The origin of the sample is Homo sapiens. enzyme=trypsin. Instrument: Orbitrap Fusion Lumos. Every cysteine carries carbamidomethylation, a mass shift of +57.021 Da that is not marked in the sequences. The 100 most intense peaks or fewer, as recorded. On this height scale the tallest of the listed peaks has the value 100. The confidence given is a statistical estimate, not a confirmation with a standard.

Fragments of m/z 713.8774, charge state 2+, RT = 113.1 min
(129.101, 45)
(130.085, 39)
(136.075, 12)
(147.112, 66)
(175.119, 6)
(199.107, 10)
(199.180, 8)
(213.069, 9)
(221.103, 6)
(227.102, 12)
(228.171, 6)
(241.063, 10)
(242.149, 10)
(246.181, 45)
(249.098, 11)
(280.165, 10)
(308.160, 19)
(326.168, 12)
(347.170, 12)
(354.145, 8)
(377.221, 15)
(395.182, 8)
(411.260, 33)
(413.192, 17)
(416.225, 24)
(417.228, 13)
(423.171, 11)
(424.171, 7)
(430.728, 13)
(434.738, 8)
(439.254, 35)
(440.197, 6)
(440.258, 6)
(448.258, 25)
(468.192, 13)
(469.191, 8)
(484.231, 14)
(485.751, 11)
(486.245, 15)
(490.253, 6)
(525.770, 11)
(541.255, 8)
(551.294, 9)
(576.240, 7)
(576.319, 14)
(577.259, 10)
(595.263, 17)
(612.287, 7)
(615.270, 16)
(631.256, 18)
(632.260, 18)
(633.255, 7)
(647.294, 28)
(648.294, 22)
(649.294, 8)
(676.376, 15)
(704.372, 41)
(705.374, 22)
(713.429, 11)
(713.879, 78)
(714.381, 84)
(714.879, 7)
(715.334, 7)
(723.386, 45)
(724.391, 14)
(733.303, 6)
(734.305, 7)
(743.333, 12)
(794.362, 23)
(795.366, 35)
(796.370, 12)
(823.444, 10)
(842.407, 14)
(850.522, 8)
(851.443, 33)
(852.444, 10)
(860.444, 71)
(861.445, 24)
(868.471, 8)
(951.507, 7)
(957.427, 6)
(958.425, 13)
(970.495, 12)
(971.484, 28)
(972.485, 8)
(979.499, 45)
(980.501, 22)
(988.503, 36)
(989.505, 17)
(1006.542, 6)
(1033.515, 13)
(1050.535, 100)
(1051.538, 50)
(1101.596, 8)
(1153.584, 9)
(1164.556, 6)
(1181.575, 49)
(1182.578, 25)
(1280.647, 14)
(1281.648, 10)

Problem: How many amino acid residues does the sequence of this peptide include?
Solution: The peptide has 12 residues.

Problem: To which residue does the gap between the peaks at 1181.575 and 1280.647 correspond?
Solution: Observed 99.072, residue mass 99.068, matched to valine (V).

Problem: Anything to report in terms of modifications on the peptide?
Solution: Reportable modification: yes; cyclisation to pyroglutamate on the N-terminus.

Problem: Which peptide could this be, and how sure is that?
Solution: (-17.03)-QTLIQHFQAMVK (very high, 99%)

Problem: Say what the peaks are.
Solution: y1-H2O 129.101, y1-NH3 130.085, y1 147.112, y2-H2O 228.171, internal IQ 242.149, y2 246.181, b3-H2O 308.160, b3 326.168, internal FQA 347.170, y3 377.221, a4 411.260, internal QHF 413.192, y7++ 430.728, b4 439.254, b4 isotope 440.258, y4 448.258, internal HFQA 484.231, y8-NH3++ 486.245, b8++ 490.253, b9++ 525.770, internal QHFQ 541.255, y9++ 551.294, y5 576.319, a6 676.376, b6 704.372, b6 isotope 705.374, precursor++ 713.879, precursor++ isotope 714.381, precursor++ 2nd isotope 714.879, y6 723.386, y6 isotope 724.391, a7 823.444, b7 851.443, b7 isotope 852.444, y7 860.444, y7 isotope 861.445, a8 951.507, y8-NH3 971.484, y8-NH3 isotope 972.485, b8 979.499, b8 isotope 980.501, y8 988.503, y8 isotope 989.505, b9-NH3 1033.515, b9 1050.535, b9 isotope 1051.538, y9 1101.596, a10 1153.584, b10-NH3 1164.556, b10 1181.575, b10 isotope 1182.578, b11 1280.647, b11 isotope 1281.648

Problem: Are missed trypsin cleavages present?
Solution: None present.

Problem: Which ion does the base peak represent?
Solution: The peak at m/z 1050.535 is assigned to b9, which represents the first 9 residues (QTLIQHFQA), charge 1+.

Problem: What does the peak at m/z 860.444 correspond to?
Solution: You are looking at y7 at m/z 860.444, which corresponds to the last 7 residues (HFQAMVK), charge 1+.

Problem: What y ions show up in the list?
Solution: y1, y2, y3, y4, y5, y6, y7, y8 and y9.